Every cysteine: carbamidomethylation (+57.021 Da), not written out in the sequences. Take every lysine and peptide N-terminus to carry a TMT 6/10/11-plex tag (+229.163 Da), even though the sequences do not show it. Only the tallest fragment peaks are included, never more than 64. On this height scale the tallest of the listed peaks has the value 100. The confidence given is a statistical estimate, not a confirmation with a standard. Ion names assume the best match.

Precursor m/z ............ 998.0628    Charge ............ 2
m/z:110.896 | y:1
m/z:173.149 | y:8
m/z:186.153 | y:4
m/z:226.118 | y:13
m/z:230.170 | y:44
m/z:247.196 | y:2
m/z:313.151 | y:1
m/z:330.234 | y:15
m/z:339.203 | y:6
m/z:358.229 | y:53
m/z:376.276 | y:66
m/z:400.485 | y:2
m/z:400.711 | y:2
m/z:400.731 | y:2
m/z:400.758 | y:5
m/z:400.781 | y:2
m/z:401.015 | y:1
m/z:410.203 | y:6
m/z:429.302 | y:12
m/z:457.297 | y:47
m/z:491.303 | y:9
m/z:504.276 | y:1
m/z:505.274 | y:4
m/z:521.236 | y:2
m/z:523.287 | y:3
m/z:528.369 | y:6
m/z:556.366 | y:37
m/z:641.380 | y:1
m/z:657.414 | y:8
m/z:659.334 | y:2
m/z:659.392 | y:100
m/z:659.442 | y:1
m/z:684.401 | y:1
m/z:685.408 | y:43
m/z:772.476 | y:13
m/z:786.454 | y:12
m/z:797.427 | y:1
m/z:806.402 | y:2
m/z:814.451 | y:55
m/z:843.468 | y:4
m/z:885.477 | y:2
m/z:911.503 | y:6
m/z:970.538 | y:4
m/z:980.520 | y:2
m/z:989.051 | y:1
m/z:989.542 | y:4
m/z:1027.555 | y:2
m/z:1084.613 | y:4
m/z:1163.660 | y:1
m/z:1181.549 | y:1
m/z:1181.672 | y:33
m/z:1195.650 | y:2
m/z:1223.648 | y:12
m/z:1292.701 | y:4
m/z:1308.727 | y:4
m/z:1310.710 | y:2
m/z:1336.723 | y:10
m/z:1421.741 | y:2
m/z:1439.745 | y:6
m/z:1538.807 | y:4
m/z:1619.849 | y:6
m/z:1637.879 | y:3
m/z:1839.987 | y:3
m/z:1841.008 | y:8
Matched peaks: 376.28 -> y1 +K, 491.30 -> y2 +D, 659.39 -> y4 +PA, 772.48 -> y5 +L, 1084.61 -> y8 +SPQ, 1181.67 -> y9 +P, 1310.71 -> y10 +E, 1439.75 -> y11 +E, 358.23 -> b1 +Q, 457.30 -> b2 +V, 556.37 -> b3 +V, 685.41 -> b4 +E, 814.45 -> b5 +E, 911.50 -> b6 +P, 1223.65 -> b9 +SPQ, 1336.72 -> b10 +L, 1619.85 -> b13 +PAD, 641.38 -> y4-H2O, 1163.66 -> y9-H2O, 1292.70 -> y10-H2O, 1421.74 -> y11-H2O, 797.43 -> b5-NH3, 980.52 -> b7-H2O, 330.23 -> a1, 429.30 -> a2, 528.37 -> a3, 657.41 -> a4, 786.45 -> a5, 1195.65 -> a9, 1308.73 -> a10, 989.05 -> p-H2O++, 989.54 -> p-NH3++, 226.12 -> internal PQ, 313.15 -> internal SPQ, 339.20 -> internal PQL, 410.20 -> internal PSPQ, 523.29 -> internal PSPQL, 230.17 -> cleaved tag
Peptide call: QVVEEPSPQLPADK
Chance of being right: 99%
Modified residues: only the fixed ones
Elemental formula: C83[13C]8H149N19[15N]2O28
Calculated monoisotopic mass: 1994.1090 Da
Mass error: +1.0 ppm
Matched intensity: 90%
Source protein: mitogen-activated protein kinase kinase (Map2k6, A0ABK0M3C5)
Organism: Rattus norvegicus
Order not shown by the fragments: S7-Q9, P11-A12

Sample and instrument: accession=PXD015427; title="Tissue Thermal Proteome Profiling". Taxon: Rattus norvegicus. Proteins were cut into peptides with trypsin. Instrument: Q Exactive, HCD.